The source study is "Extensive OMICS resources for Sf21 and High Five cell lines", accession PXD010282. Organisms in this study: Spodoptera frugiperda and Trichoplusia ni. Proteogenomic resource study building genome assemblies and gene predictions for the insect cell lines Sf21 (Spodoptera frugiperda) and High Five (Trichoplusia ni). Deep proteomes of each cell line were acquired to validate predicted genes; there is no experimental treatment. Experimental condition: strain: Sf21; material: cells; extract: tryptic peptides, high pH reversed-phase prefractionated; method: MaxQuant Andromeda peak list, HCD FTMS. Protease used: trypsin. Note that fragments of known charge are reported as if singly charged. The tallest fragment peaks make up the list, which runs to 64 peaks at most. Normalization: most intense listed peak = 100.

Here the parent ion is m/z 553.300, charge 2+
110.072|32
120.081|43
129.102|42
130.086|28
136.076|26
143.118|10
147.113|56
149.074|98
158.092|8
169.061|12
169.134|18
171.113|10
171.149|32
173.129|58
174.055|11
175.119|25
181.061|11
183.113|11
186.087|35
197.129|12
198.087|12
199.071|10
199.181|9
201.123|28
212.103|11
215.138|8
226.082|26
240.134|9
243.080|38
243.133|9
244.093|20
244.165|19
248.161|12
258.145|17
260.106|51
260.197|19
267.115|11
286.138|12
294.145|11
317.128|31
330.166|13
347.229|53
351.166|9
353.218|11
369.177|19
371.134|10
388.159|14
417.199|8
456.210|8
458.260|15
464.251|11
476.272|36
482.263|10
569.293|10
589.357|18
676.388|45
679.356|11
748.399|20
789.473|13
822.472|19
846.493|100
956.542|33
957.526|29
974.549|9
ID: MQGLSIESLK (toss-up) / MQGLSLESLK (toss-up)
Peak assignments for the first candidate: 129.102 is y1-H2O; 130.086 is y1-NH3; 147.113 is y1; 240.134 is int GLS-H2O; 243.080 is b2-NH3; 258.145 is int GLS; 260.106 is b2; 260.197 is y2; 317.128 is b3; 330.166 is int SIE; 347.229 is y3; 417.199 is int SIES; 458.260 is y4-H2O; 476.272 is y4; 589.357 is y5; 676.388 is y6; 789.473 is y7; 846.493 is y8; 956.542 is y9-H2O; 957.526 is y9-NH3; 974.549 is y9